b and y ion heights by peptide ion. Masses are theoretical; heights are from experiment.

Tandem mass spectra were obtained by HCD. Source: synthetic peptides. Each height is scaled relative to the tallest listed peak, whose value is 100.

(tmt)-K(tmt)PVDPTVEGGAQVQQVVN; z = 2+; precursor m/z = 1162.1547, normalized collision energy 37
232.1292 2 y2
587.4281 83 b1
684.4809 3 b2
691.4082 10 b9²⁺
719.9189 31 b10²⁺
755.4375 37 b11²⁺
783.5493 11 b3
819.4668 48 b12²⁺
869.0010 13 b13²⁺
898.5762 100 b4
933.0303 8 b14²⁺
997.0596 4 b15²⁺
1096.6766 4 b6
1195.7451 5 b7
1324.7877 5 b8
1381.8091 1 b9
1438.8306 2 b10
1509.8677 3 b11
1637.9263 1 b12

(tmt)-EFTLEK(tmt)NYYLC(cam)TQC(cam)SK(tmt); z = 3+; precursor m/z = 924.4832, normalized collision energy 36
359.2128 77 b1
376.2757 96 y1
463.3078 50 y2
506.2812 29 b2
603.8604 27 b6²⁺
607.3289 39 b3
623.3384 76 y3
660.8818 80 b7²⁺
720.4130 30 b4
742.4135 89 b8²⁺
751.3970 44 y4
823.9451 97 b9²⁺
849.4556 59 b5
852.4446 64 y5
880.4872 66 b10²⁺
960.5025 26 b11²⁺
961.9971 19 y11²⁺
1011.0264 10 b12²⁺
1012.4753 100 y6
1026.5183 11 y12²⁺
1075.0557 16 b13²⁺
1083.0604 13 y13²⁺
1125.5593 70 y7
1133.5842 18 y14²⁺
1198.5870 7 b15²⁺
1207.1184 20 y15²⁺
1288.6227 46 y8
1320.7563 13 b7
1451.6860 16 y9
1483.8197 8 b8
1565.7290 15 y10
1646.8831 10 b9

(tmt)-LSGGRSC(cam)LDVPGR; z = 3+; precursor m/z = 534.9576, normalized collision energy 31
175.1190 11 y1
329.1932 12 y3
343.2543 4 b1
350.7188 8 b5²⁺
394.2348 2 b6²⁺
428.2616 49 y4
430.2863 2 b2
474.2502 2 b7²⁺
487.3078 2 b3
530.7922 3 b8²⁺
543.2885 10 y5
587.2933 2 y11²⁺
588.3057 100 b9²⁺
630.8093 7 y12²⁺
637.8398 21 b10²⁺
656.3726 5 y6
686.3662 1 b11²⁺
714.8770 13 b12²⁺
816.4033 3 y7
903.4353 5 y8

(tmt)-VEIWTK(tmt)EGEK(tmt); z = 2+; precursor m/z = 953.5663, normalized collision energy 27
329.2386 72 b1
376.2757 89 y1
458.2812 83 b2
524.8238 13 y5²⁺
562.3398 100 y3
571.3653 86 b3
668.3873 38 y7²⁺
672.9000 35 b7²⁺
691.3824 36 y4
724.9293 61 y8²⁺
757.4446 51 b4
765.9321 55 b9²⁺
789.4506 37 y9²⁺
858.4922 33 b5
1048.6403 34 y5
1149.6880 42 y6
1215.7501 20 b6
1335.7672 52 y7
1344.7927 53 b7
1448.8513 26 y8
1577.8939 21 y9

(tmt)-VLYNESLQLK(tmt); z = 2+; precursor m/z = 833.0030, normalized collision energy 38
329.2386 100 b1
376.2757 64 y1
442.3227 64 b2
489.3598 37 y2
605.3860 26 b3
617.4184 28 y3
719.4290 18 b4
730.5024 14 y4
817.5345 23 y5
848.4716 22 b5
935.5035 21 b6
946.5771 10 y6
1048.5876 13 b7
1060.6200 15 y7
1176.6462 17 b8
1223.6833 15 y8
1289.7302 6 b9
1336.7673 15 y9